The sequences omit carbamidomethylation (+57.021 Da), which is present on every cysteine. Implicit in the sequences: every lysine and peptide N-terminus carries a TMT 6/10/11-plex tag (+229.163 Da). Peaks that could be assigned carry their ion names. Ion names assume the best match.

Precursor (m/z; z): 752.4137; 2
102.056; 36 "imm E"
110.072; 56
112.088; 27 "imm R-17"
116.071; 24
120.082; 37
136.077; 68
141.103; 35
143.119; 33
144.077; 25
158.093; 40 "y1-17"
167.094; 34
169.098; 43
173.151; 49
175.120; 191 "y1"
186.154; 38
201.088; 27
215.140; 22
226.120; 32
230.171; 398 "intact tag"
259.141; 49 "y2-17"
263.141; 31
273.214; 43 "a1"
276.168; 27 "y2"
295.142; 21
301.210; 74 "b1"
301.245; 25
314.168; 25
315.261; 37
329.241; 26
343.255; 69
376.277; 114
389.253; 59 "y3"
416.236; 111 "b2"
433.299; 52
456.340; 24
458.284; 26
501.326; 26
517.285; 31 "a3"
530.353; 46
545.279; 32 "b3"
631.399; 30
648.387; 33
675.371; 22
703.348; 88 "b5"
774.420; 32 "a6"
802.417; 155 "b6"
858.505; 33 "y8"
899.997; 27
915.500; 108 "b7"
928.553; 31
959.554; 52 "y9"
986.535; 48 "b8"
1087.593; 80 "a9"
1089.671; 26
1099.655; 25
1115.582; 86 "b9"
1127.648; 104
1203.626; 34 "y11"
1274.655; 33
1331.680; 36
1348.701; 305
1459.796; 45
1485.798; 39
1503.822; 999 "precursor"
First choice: ADETGVLAEITR (confidence 99%)
Chemical formula: C61[13C]4H111N16[15N]O23
Monoisotopic mass: 1502.8143 Da
Protein's organism: Cupriavidus necator
Residues whose order the peaks leave open: none

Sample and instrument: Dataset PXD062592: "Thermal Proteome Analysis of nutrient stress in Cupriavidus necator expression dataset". Species of origin: Cupriavidus necator H16. Recorded for this sample: strain: H16; material: cells. Digestion enzyme: trypsin. The experiment used Q Exactive as its mass spectrometer. Note that fragments of known charge are reported as if singly charged.